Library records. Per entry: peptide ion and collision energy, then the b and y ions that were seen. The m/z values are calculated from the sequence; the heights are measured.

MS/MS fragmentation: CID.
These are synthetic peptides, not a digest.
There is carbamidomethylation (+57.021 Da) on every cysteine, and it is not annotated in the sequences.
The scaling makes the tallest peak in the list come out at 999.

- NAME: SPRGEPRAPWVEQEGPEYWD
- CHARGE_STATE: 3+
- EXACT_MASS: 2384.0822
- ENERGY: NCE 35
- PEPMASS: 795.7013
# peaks
320.12=60 y2 | 390.71=20 b7²⁺ | 426.23=10 b8²⁺ | 483.19=40 y3 | 527.26=10 b5 | 567.79=50 b10²⁺ |
617.33=120 b11²⁺ | 681.85=130 b12²⁺ | 709.28=60 y5 | 745.88=200 b13²⁺ | 766.30=90 y6 | 780.41=40 b7 |
810.40=270 b14²⁺ | 838.91=160 b15²⁺ | 887.44=20 b16²⁺ | 895.35=30 y7 | 929.92=20 y15²⁺ | 951.96=440 b17²⁺ |
994.44=10 y16²⁺ | 1022.96=10 y17²⁺ | 1023.41=30 y8 | 1033.49=999 b18²⁺ | 1126.53=20 b19²⁺ | 1134.58=10 b10 |
1152.45=30 y9 | 1251.52=10 y10

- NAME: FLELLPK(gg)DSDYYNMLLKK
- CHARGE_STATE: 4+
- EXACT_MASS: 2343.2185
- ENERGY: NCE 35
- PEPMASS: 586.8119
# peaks
261.16=80 b2 | 373.73=20 y6²⁺ | 390.20=40 b3 | 455.26=20 y7²⁺ | 501.38=10 y4 | 503.29=80 b4 |
536.80=50 y8²⁺ | 544.61=10 y12³⁺ | 576.96=999 y13³⁺ | 616.37=70 b5 | 637.83=30 y10²⁺ | 695.34=559 y11²⁺ |
733.06=130 y17³⁺ | 816.41=20 y12²⁺ | 864.93=180 y13²⁺ | 921.48=30 y14²⁺ | 922.43=40 b14²⁺

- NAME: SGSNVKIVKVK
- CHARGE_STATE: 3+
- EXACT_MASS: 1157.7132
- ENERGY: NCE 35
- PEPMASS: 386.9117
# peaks
145.06=105 b2 | 147.11=23 y1 | 237.18=23 y4²⁺ | 246.18=23 y2 | 287.15=23 b6²⁺ | 293.72=58 y5²⁺ |
343.70=58 b7²⁺ | 346.14=23 b4 | 357.77=70 y6²⁺ | 374.28=128 y3 | 407.30=46 y7²⁺ | 445.20=58 b5 |
457.28=35 b9²⁺ | 464.32=128 y8²⁺ | 473.34=139 y4 | 506.81=163 b10²⁺ | 507.84=999 y9²⁺ | 536.35=790 y10²⁺ |
573.30=35 b6 | 586.43=116 y5 | 686.38=23 b7 | 785.45=23 b8

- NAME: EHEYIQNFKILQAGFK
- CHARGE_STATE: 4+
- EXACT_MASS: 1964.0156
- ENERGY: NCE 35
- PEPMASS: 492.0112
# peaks
147.11=30 y1 | 211.62=50 y4²⁺ | 267.11=100 b2 | 275.65=40 y5²⁺ | 294.18=60 y2 | 332.19=40 y6²⁺ |
336.65=50 b5²⁺ | 351.20=330 y3 | 388.74=70 y7²⁺ | 396.15=70 b3 | 397.19=20 b9³⁺ | 400.68=300 b6²⁺ |
422.24=899 y4 | 431.92=70 y11³⁺ | 434.89=70 b10³⁺ | 452.78=300 y8²⁺ | 457.70=170 b7²⁺ | 469.61=60 y12³⁺ |
515.27=490 b12³⁺ | 523.96=30 y13³⁺ | 526.32=539 y9²⁺ | 531.24=100 b8²⁺ | 538.95=110 b13³⁺ | 550.30=240 y5 |
557.95=40 b14³⁺ | 559.21=60 b4 | 566.98=40 y14³⁺ | 583.34=999 y10²⁺ | 595.29=140 b9²⁺ | 606.98=370 b15³⁺ |
612.66=529 y15³⁺ | 647.37=160 y11²⁺ | 651.83=490 b10²⁺ | 663.38=100 y6 | 672.30=140 b5 | 703.91=10 y12²⁺ |
708.37=549 b11²⁺ | 772.40=270 b12²⁺ | 776.47=100 y7 | 785.44=20 y13²⁺ | 800.36=70 b6 | 807.92=20 b13²⁺ |
836.43=60 b14²⁺ | 914.40=30 b7 | 1061.47=40 b8

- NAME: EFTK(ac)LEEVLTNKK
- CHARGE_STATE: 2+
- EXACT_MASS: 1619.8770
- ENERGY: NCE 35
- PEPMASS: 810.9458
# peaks
275.21=40 y2 | 277.12=30 b2 | 389.25=130 y3 | 395.70=10 b6²⁺ | 490.30=420 y4 | 509.76=10 b8²⁺ |
548.27=70 b4 | 566.30=30 b9²⁺ | 603.38=450 y5 | 616.82=30 b10²⁺ | 622.37=210 y10²⁺ | 661.36=130 b5 |
672.89=679 y11²⁺ | 702.45=380 y6 | 737.89=50 b12²⁺ | 746.42=270 y12²⁺ | 790.40=100 b6 | 831.49=450 y7 |
919.44=160 b7 | 960.54=999 y8 | 1018.51=180 b8 | 1073.62=779 y9 | 1131.59=120 b9 | 1232.64=50 b10 |
1243.73=190 y10 | 1344.77=100 y11 | 1346.68=20 b11 | 1474.78=50 b12

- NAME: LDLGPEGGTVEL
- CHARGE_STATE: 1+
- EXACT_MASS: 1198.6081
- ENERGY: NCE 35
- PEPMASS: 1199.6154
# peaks
496.28=30 b5 | 575.30=40 y6 | 625.32=130 b6 | 682.34=60 b7 | 704.35=10 y7 | 739.36=110 b8 |
801.40=310 y8 | 840.41=320 b9 | 858.42=420 y9 | 939.48=909 b10 | 971.50=410 y10 | 1068.52=999 b11 |
1086.53=40 y11

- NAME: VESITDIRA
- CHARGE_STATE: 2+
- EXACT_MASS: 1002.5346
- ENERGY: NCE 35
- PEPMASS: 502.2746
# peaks
229.12=360 b2 | 246.16=100 y2 | 316.15=100 b3 | 359.24=220 y3 | 388.22=100 y7²⁺ | 429.23=240 b4 |
452.74=50 y8²⁺ | 457.75=460 b8²⁺ | 474.27=500 y4 | 530.28=50 b5 | 575.31=430 y5 | 645.31=140 b6 |
688.40=160 y6 | 758.39=70 b7 | 775.43=999 y7 | 904.47=30 y8

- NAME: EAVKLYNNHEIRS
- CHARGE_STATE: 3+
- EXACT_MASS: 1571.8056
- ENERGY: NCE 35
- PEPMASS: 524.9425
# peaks
201.09=91 b2 | 262.15=45 y2 | 321.17=363 y5²⁺ | 375.24=681 y3 | 378.19=136 y6²⁺ | 435.21=182 y7²⁺ |
504.28=999 y4 | 516.75=318 y8²⁺ | 535.27=91 b9²⁺ | 573.29=999 y9²⁺ | 599.80=182 b10²⁺ | 637.34=681 y10²⁺ |
641.34=227 y5 | 686.87=454 y11²⁺ | 722.39=45 y12²⁺ | 755.38=45 y6 | 818.44=45 b7

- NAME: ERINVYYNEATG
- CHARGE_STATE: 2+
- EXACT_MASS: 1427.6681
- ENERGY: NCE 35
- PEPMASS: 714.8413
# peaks
248.12=19 y3 | 286.15=38 b2 | 377.17=58 y4 | 399.24=38 b3 | 469.74=365 b7²⁺ | 491.21=96 y5 |
513.28=96 b4 | 526.76=38 b8²⁺ | 591.28=192 b9²⁺ | 612.35=692 b5 | 626.80=403 b10²⁺ | 650.32=77 y11²⁺ |
654.27=327 y6 | 677.33=999 b11²⁺ | 775.41=500 b6 | 817.34=461 y7 | 916.40=135 y8 | 938.47=384 b7 |
1030.45=38 y9 | 1052.52=135 b8 | 1143.53=58 y10 | 1181.56=173 b9 | 1252.60=346 b10